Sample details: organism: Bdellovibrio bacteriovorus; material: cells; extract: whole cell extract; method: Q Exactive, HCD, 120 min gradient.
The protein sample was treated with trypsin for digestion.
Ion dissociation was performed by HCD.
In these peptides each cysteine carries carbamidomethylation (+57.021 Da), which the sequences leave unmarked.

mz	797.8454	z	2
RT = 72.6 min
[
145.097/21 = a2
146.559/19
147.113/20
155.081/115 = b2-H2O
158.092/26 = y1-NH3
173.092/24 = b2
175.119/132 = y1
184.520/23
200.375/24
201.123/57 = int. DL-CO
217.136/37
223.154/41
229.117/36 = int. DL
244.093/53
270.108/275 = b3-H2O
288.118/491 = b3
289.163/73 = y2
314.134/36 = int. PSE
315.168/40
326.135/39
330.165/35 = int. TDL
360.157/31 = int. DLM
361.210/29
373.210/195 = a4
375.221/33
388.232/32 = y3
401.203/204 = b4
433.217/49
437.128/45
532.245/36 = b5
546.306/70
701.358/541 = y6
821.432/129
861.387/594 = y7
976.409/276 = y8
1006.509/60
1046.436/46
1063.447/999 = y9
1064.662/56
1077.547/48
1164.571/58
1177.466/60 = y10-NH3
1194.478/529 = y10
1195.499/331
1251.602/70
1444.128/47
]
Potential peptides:
1) ATDLMSDCPSEVNR: confident
Modified residues: only the fixed ones | Calculated monoisotopic mass: 1593.6763 Da | Cleavages seen: 10 of 13 | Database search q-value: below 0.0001 | Source protein: Aspartate--tRNA(Asp/Asn) ligase (aspS, Q6MI59) | Precursor neutral mass: 1593.676 Da | Residues whose order the peaks leave open: A1-T2, P9-E11
Further peaks fit a co-eluting peptide: GADVSSAGQGAFAVNSR, 2+, precursor 797.39. Ions: b3 = 244.093; y10 = 1006.509; y11 = 1077.547; y12 = 1164.571; y13 = 1251.602